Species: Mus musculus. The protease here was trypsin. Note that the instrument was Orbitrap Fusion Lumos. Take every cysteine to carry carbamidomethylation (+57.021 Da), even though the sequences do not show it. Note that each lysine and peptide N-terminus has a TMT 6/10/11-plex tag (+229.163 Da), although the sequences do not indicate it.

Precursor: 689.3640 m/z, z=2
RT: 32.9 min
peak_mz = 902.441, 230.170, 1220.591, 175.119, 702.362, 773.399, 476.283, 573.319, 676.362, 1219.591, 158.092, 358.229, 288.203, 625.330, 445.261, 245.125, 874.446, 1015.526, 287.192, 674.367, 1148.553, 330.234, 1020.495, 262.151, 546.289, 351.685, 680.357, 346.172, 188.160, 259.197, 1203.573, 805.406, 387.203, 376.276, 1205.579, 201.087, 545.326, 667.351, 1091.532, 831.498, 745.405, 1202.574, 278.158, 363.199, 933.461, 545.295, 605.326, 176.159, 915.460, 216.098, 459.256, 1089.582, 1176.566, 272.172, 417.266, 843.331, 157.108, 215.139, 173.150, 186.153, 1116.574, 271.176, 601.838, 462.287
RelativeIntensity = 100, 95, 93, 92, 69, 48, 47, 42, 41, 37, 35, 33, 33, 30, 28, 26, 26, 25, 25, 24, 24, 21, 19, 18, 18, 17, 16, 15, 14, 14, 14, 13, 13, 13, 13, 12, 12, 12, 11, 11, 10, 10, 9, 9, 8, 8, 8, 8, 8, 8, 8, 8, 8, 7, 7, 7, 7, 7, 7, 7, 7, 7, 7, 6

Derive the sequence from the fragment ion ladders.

Precursor: m/z 689.3640; charge: 2+; neutral mass: 1376.713 Da.

y fragments, read from the C-terminus, starting with one water and one proton (19.018):
y1 175.119: +156.101 = R
y2 262.151: +87.032 = S
y3 363.199: +101.048 = T
y4 476.283: +113.084 = L/I
y5 605.326: +129.043 = E
y6 676.362: +71.036 = A
y7 805.406: +129.044 = E
y8 933.461: +128.055 = Q
y9 1020.495: +87.034 = S
y10 1091.532: +71.037 = A
How far from the last y ion to MH+? 286.19 = G with the terminal +229.16

b ladder from the N-terminus, baseline proton = 1.007:
b1 287.192: +286.185 = G with the terminal +229.16
b2 358.229: +71.037 = A
b3 445.261: +87.032 = S
b4 573.319: +128.058 = Q
b5 702.362: +129.043 = E
b6 773.399: +71.037 = A
b7 902.441: +129.042 = E
b8 1015.526: +113.085 = L/I
b9 1116.574: +101.048 = T
MH+ - H2O - last b ion: 243.14 = possibly R + S (order not shown)

Peptide: GASQEAELTSR | calculated mass: 1376.710 Da. Telling L from I takes more than these masses.

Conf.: 99%
Fragment ions: 157.108: y1-H2O, 158.092: y1-NH3, 175.119: y1, 201.087: int(EA), 215.139: int(LT), 216.098: int(SQ), 230.170: whole tag, 245.125: y2-NH3, 259.197: a1, 262.151: y2, 287.192: b1, 330.234: a2, 346.172: y3-NH3, 358.229: b2, 363.199: y3, 417.266: a3, 445.261: b3, 459.256: y4-NH3, 476.283: y4, 545.326: a4, 573.319: b4, 605.326: y5, 674.367: a5, 676.362: y6, 680.357: precursor-H2O++, 702.362: b5, 745.405: a6, 773.399: b6, 805.406: y7, 874.446: a7, 902.441: b7, 915.460: y8-H2O, 933.461: y8, 1015.526: b8, 1020.495: y9, 1091.532: y10, 1116.574: b9